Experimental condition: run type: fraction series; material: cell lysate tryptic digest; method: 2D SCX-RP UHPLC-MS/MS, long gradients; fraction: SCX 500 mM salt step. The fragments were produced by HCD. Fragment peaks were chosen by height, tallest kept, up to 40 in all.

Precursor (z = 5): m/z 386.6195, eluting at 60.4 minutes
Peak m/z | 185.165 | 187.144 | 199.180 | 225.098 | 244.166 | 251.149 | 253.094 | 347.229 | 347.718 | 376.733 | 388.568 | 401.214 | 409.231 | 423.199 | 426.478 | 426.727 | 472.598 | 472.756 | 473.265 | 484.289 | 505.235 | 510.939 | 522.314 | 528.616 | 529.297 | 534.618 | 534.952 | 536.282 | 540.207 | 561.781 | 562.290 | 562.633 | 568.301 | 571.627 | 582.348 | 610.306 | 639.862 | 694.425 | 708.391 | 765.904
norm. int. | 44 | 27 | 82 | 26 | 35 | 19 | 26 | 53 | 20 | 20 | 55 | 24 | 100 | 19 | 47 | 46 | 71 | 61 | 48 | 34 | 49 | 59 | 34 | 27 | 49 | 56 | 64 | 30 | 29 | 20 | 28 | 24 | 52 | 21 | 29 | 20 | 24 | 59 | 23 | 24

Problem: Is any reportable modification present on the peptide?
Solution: No reportable modification.

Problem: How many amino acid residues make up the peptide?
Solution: It contains 17 residues.

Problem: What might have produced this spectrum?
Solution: LLTADHDDRVVPLHSLK
Conf.: 0.99

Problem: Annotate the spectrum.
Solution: [(199.180, "a2"), (225.098, "HS internal"), (251.149, "LH internal"), (253.094, "DH internal"), (347.229, "y3"), (347.718, "y6(2+)"), (388.568, "y10(3+)"), (472.598, "y12(3+)"), (484.289, "y4"), (510.939, "y13(3+)"), (534.618, "y14(3+)"), (534.952, "y14(3+) M+1"), (568.301, "y15(3+)"), (582.348, "y10(2+)"), (639.862, "y11(2+)"), (694.425, "y6"), (708.391, "y12(2+)"), (765.904, "y13(2+)")]

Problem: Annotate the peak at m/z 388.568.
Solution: Peak m/z 388.568 -> y10(3+): the last 10 residues (DRVVPLHSLK), charge 3+.

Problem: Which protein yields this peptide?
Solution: Prolyl endopeptidase (PREP, P48147), residues 635 to 651.

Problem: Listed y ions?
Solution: y3, y4, y6, y10, y11, y12, y13, y14 and y15.

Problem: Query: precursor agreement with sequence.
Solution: By calculation the m/z is 386.6169, which means an error of +6.8 ppm.